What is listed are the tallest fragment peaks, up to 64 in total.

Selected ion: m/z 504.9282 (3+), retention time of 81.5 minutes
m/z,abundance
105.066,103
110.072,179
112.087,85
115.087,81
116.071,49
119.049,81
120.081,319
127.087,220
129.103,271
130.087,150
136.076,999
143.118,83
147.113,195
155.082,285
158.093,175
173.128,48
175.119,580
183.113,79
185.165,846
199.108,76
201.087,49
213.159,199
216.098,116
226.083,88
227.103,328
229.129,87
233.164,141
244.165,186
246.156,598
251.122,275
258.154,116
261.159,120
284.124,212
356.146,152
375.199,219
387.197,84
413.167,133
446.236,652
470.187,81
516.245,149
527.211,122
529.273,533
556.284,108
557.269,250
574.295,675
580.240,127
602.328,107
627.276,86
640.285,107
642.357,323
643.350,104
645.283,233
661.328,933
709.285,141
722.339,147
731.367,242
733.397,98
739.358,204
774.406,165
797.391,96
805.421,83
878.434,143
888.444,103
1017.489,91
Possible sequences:
1. IVGPEENLSQAEAR - 99%
PTMs: none
Precursor mass error: +3.2 ppm
Intensity explained: 55%
Backbone bonds with an ion: 10 of 13
Protein: Procollagen-lysine,2-oxoglutarate 5-dioxygenase 2 (PLOD2, O00469)
Residues: 359-372
Precursor neutral mass: 1511.763 Da
Ion assignments: 112.087 -> immonium R-NH3 | 127.087 -> int. GP-CO | 155.082 -> int. GP | 158.093 -> y1-NH3 | 175.119 -> y1 | 185.165 -> a2 | 199.108 -> int. PE-CO | 201.087 -> int. AE | 213.159 -> b2 | 216.098 -> int. SQ | 227.103 -> int. PE | 229.129 -> y2-NH3 | 246.156 -> y2 | 284.124 -> int. GPE | 356.146 -> int. PEE | 375.199 -> y3 | 413.167 -> int. GPEE | 446.236 -> y4 | 470.187 -> int. PEEN | 556.284 -> y5-H2O | 557.269 -> y5-NH3 | 574.295 -> y5 | 661.328 -> y6 | 722.339 -> b7-NH3 | 739.358 -> b7 | 774.406 -> y7 | 888.444 -> y8 | 1017.489 -> y9

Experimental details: Sample species: Homo sapiens. The sample: material: cell line; strain: HEYA8. Proteolytic enzyme: trypsin. MS/MS fragmentation: HCD.